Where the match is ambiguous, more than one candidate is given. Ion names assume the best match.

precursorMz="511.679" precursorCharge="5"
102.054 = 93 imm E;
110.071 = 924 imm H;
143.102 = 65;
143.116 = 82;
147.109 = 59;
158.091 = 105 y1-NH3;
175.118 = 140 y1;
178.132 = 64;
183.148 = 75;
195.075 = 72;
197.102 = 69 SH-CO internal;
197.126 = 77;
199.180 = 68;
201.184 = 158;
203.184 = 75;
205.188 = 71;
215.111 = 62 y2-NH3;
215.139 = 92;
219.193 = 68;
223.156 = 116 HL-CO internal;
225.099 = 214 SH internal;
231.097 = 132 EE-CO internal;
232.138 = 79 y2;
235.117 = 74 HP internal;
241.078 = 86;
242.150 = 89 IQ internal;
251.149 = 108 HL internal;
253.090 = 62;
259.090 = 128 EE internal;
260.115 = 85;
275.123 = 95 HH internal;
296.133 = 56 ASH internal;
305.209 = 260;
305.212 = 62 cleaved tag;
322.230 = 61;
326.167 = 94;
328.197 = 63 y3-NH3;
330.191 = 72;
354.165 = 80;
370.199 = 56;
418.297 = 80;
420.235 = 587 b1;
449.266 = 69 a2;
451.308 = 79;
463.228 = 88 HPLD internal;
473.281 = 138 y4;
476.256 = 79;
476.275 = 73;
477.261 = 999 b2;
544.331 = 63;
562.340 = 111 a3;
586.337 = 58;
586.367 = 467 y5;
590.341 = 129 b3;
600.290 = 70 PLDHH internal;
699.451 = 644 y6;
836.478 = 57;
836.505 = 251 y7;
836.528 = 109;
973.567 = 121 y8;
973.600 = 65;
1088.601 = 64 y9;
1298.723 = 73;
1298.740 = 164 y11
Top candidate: (+304.21)-DGIEELASHPLDHHLIQLGR
Reliability: confident, 99%
Mods: an iTRAQ 8-plex tag on the N-terminus; Molecular formula: C105[13C]7H180N33[15N]O34; Calculated monoisotopic mass: 2553.3606 Da; Intensity explained: 71%; Backbone bonds with an ion: 12 of 19; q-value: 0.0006; Protein match: VWFA domain-containing protein (COL6A6, A0ABI7ZNB0); Position in protein: 2117-2136; Protein's organism: Felis catus; Measured neutral mass: 2553.359 Da

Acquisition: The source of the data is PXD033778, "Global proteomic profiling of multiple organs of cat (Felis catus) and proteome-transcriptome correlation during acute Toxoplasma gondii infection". The sample was obtained from Felis catus. Recorded for this sample: time: 7 days post-infection. Digestion was done with trypsin. Note that the instrument was TripleTOF 5600.